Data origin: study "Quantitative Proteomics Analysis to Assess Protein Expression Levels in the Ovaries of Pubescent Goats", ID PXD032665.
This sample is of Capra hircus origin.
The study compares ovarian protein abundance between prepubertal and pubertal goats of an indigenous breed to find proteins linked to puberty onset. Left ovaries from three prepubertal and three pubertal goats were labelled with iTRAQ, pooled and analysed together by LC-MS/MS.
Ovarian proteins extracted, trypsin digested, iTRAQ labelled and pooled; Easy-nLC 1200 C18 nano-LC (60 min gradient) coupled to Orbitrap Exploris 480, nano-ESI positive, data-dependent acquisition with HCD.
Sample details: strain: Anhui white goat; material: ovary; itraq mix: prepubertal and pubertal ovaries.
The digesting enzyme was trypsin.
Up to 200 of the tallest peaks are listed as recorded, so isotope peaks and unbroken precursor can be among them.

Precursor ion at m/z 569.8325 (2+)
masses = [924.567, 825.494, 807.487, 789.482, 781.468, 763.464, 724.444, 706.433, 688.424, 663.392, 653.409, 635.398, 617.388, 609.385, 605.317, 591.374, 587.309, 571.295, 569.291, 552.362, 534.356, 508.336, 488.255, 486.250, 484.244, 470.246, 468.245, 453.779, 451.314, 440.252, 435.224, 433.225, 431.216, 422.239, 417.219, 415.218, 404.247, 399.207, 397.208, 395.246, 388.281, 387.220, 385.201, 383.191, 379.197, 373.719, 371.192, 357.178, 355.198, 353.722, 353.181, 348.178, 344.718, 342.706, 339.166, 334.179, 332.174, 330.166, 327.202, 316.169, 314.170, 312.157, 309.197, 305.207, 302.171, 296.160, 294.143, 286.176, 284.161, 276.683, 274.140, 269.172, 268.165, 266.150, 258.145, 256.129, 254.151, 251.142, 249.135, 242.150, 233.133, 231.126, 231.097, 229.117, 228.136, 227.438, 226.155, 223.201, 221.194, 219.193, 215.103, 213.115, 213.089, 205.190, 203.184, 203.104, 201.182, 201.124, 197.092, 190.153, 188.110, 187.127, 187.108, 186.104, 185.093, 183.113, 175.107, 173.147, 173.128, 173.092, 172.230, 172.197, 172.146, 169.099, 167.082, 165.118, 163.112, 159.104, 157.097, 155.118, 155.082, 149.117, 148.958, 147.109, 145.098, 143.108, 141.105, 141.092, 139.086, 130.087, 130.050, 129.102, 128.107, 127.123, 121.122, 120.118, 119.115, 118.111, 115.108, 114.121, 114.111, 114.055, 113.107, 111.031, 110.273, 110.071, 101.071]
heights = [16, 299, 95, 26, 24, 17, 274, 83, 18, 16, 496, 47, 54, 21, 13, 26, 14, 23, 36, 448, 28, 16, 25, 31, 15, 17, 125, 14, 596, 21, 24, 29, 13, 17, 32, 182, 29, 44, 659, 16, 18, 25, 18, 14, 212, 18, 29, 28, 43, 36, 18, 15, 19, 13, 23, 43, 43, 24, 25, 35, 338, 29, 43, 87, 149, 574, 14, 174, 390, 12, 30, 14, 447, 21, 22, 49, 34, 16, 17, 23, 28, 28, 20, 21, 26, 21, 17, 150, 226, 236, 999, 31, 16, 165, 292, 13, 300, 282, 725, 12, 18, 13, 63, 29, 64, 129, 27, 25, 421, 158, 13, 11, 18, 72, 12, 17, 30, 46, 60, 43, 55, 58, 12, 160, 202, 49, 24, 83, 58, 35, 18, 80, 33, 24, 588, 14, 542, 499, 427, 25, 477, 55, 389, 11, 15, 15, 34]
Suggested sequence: [+42.0106]-ATVTATTK[+304.2054] (99%)
Chemical formula: C42[13C]7H87N12[15N]O17; Mass error: -3.8 ppm; Matched intensity: 69%; Bond coverage: 6 of 7; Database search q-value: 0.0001; Taxon: Capra hircus; Neutral mass: 1137.650 Da; Order not shown by the fragments: A1-T2
Peak identities: 451.314 y(1), 552.362 y(2), 653.409 y(3), 724.444 y(4), 825.494 y(5), 924.567 y(6), 215.103 b(2), 314.170 b(3), 415.218 b(4), 486.250 b(5), 587.309 b(6), 534.356 y(2)-H2O, 635.398 y(3)-H2O, 706.433 y(4)-H2O, 353.722 y(4)-H2O(2+), 807.487 y(5)-H2O, 404.247 y(5)-H2O(2+), 453.779 y(6)-H2O(2+), 197.092 b(2)-H2O, 296.160 b(3)-H2O, 397.208 b(4)-H2O, 468.245 b(5)-H2O, 187.108 a(2), 286.176 a(3), 387.220 a(4), 155.082 internal TA-H2O, 173.092 internal TA, 173.128 internal TV-CO, 183.113 internal TV-H2O, 201.124 internal TV, 256.129 internal TAT-H2O, 274.140 internal TAT, 284.161 internal TVT-H2O, 302.171 internal TVT, 113.107 tag reporter, 114.111 tag reporter, 114.121 tag reporter, 115.108 tag reporter, 118.111 tag reporter, 119.115 tag reporter, 120.118 tag reporter, 121.122 tag reporter, 188.110 a(2)+i